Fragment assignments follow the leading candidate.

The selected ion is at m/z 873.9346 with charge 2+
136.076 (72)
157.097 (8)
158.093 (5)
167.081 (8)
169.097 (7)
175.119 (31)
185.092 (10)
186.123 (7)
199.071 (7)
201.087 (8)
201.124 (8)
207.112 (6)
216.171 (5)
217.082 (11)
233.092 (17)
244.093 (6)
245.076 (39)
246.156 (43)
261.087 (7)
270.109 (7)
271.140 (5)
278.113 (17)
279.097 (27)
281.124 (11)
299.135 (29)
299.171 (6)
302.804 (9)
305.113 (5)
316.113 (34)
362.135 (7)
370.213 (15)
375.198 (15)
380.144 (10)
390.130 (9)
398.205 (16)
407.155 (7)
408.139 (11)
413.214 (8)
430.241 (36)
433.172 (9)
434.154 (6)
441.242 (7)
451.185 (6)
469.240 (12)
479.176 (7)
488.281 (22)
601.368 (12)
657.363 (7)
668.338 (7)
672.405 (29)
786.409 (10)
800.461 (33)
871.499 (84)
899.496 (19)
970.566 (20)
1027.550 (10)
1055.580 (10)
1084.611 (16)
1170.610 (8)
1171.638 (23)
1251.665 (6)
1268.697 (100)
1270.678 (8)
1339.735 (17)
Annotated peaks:
- y(1), 175.119
- y(2), 246.156
- y(3), 375.198
- y(4), 488.281
- y(5), 601.368
- y(6), 672.405
- y(7), 800.461
- y(8), 871.499
- y(9), 970.566
- y(10), 1084.611
- y(11), 1171.638
- y(12), 1268.697
- y(13), 1339.735
- b(2), 279.097
- b(3), 408.139
- b(4), 479.176
- y(1)-NH3, 158.093
- y(12)-NH3, 1251.665
- b(2)-H2O, 261.087
- b(3)-H2O, 390.130
- a(3), 380.144
- a(4), 451.185
- internal PS-CO, 157.097
- internal PS-H2O, 167.081
- internal AP, 169.097
- internal PS, 185.092
- internal EA, 201.087
- internal N(deam)E-CO, 217.082
- internal N(deam)E, 245.076
- internal AQA, 271.140
- internal PSN-H2O, 281.124
- internal PSN, 299.135
- internal VAQ, 299.171
- internal N(deam)EA, 316.113
- internal PSNV, 398.205
- internal NVAQ, 413.214
- internal PSNVA, 469.240
- imm Y, 136.076
Interpretation: YN(deam)EAPSNVAQAIIEAR 95%
Modified residues: deamidation on N2
Elemental formula: C75H119N21O27
Calculated monoisotopic mass: 1745.8584 Da
Explained intensity: 76%
Bonds covered: 14 of 15
Source protein: Elongation factor G (fusA, B4EYV7)
Position in protein: 686-701
Order not shown by the fragments: Y1-N2

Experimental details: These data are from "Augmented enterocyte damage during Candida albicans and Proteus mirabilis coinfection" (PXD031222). Species listed for the study: Candida albicans and Proteus mirabilis HI4320. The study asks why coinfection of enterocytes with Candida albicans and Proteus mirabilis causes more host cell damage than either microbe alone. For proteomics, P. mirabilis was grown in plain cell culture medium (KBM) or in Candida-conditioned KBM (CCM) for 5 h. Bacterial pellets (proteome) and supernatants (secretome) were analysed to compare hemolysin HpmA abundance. Sample details: strain: HI4320; medium: KBM cell culture medium; treatment: none (unconditioned medium); time: 5 h. Digest: trypsin. What were the spectra measured on? Q Exactive HF.